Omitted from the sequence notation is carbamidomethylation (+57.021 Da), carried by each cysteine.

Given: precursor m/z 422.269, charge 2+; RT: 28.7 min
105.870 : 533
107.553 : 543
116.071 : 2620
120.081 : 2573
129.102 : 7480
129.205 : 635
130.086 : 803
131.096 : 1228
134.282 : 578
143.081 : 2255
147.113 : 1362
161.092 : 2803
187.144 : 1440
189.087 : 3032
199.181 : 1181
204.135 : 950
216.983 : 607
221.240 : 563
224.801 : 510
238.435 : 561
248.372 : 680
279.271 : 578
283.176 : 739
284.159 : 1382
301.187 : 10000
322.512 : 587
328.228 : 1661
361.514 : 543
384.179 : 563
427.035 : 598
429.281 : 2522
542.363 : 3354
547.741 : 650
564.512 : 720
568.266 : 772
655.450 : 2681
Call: STIIKPGK
Confidence: 0.99
Other contenders: none
Mods: none
Chemical formula: C38H70N10O11
Monoisotopic mass: 842.5226 Da
Share of listed intensity explained: 64%
Cleavages seen: 6 of 7
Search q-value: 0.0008
Protein match: Uncharacterized protein (LOC112273588, A9TJ15)
Species: Physcomitrium patens
Observed mass: 842.523 Da
Cleavage: one end was not made by the enzyme
Order taken from the database: S1-T2
Annotated peaks: 129.102 y1-18 | 130.086 y1-17 | 147.113 y1 | 161.092 a2 | 189.087 b2 | 204.135 y2 | 283.176 y3-18 | 284.159 b3-18 | 301.187 y3 | 328.228 y6^2+ | 429.281 y4 | 542.363 y5 | 655.450 y6

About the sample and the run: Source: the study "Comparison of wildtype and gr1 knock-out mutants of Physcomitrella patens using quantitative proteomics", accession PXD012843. Biological source: Physcomitrium patens. Sample conditions: material: protonema; treatment: low light; mixed genotypes: wild type background (plastid roGFP2 sensor line) and gr1 knockout. Proteins were subjected to digestion with trypsin. Tandem mass spectra were obtained on Q Exactive by means of HCD fragmentation.